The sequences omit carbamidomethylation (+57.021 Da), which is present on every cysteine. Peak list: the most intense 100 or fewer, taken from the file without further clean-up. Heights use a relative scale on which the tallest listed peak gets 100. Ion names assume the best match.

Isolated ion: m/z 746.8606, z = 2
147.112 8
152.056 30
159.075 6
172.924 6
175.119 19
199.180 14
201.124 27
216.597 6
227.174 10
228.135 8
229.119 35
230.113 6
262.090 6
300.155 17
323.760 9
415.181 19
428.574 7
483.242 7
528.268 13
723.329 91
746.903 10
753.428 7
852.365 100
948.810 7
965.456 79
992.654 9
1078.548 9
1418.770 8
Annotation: 175.119 is y1; 723.329 is y6; 852.365 is y7; 965.456 is y8; 1078.548 is y9; 300.155 is b3; 415.181 is b4; 528.268 is b5; 159.075 is a2; 199.180 is int. LL-CO; 201.124 is int. DL-CO; 227.174 is int. LL; 229.119 is int. DL
Leading candidate: ADLDLLEGTMCVR 99%
Bonds covered: 6 of 12; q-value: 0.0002; Protein: KRR1 small subunit processome component (krr-1, O16311); Observed mass: 1491.707 Da

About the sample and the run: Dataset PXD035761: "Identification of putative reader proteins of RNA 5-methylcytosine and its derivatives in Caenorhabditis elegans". The specimen is from Caenorhabditis elegans. Recorded for this sample: material: whole worm lysate, RNA bait pulldown; time: gravid adult; medium: NGM plates with E. coli HB101. Protease for the digest: trypsin. Data acquired on Q Exactive. Processing: isotope clusters collapsed and converted to charge 1; other peaks left as measured.